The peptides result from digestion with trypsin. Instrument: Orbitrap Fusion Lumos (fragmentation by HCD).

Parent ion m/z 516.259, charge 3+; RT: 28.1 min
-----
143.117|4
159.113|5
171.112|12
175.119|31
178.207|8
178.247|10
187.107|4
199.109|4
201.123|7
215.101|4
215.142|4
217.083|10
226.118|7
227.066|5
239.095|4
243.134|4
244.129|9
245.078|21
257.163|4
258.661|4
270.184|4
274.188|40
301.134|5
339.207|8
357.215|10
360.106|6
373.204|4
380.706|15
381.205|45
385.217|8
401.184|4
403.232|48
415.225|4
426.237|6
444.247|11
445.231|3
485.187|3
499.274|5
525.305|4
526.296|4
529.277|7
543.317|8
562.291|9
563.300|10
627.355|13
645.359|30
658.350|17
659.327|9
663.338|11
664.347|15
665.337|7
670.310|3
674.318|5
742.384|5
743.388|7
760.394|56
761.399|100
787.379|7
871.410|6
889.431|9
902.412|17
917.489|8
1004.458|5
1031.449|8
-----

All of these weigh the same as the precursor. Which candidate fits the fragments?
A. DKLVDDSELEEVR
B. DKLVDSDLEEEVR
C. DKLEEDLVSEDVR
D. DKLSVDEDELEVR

Option: D; peptide: DKLSVDEDELEVR. Totals of matched b and y ions: 7 for A, 7 for B, 4 for C and 16 for D.

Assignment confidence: confident
Interpreted peaks: y6 at 760.394 | y3 at 403.232 | y2 at 274.188 | y1 at 175.119 | y5 at 645.359 | DE internal at 245.078 | b6 at 658.350 | b8 at 902.412 | y5-H2O at 627.355 | b4 at 444.247 | DE-CO internal at 217.083 | b3 at 357.215 | y7 at 889.431 | b2 at 244.129 | b5 at 543.317 | b3-H2O at 339.207 | b9 at 1031.449 | y3-H2O at 385.217 | LS internal at 201.123 | b2-H2O at 226.118 | b7 at 787.379 | y7-H2O at 871.410 | DED internal at 360.106 | b4-H2O at 426.237 | y6-H2O at 742.384 | y8 at 1004.458 | DE-H2O internal at 227.066 | SV-CO internal at 159.113 | y4 2+ at 258.661 | b5-NH3 at 526.296 | y2-NH3 at 257.163 | b5-H2O at 525.305 | EL internal at 243.134 | SV internal at 187.107 | EL-CO internal at 215.142